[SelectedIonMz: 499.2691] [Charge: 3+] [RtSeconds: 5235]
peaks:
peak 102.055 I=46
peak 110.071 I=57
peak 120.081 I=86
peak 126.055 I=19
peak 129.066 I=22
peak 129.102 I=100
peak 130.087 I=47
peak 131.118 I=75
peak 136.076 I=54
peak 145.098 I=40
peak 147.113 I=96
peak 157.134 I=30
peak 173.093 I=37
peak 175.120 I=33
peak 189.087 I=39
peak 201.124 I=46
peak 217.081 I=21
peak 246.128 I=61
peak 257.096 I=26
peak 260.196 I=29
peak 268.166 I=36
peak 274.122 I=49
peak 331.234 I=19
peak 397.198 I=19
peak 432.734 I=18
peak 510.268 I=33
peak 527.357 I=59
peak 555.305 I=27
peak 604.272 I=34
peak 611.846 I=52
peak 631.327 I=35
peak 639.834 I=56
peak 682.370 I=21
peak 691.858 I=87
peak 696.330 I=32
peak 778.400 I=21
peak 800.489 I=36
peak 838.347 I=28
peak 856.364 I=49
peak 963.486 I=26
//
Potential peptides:
#1 LC(cam)LGDHSSVPVALK: 0.99
Mods: carbamidomethylation on C2; Molecular formula: C65H110N18O20S; Cleavages seen: 8 of 13; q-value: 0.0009; Species: Saccharomyces cerevisiae; Neutral mass: 1494.785 Da; Residues whose order the peaks leave open: G4-H6, S7-V9, P10-V11
Marked peaks: {"imm H": 110.071, "y1-H2O+": 129.102, "y1-NH3+": 130.087, "y1+": 147.113, "a2+": 246.128, "y2+": 260.196, "PVA internal": 268.166, "b2+": 274.122, "y3+": 331.234, "y5+": 527.357, "y11++": 555.305, "y12++": 611.846, "y13++": 691.858, "y8+": 800.489}

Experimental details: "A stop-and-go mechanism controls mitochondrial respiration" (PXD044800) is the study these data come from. In terms of species, the sample is from Saccharomyces cerevisiae. Digestion enzyme: trypsin. Instrument = Orbitrap Exploris 480.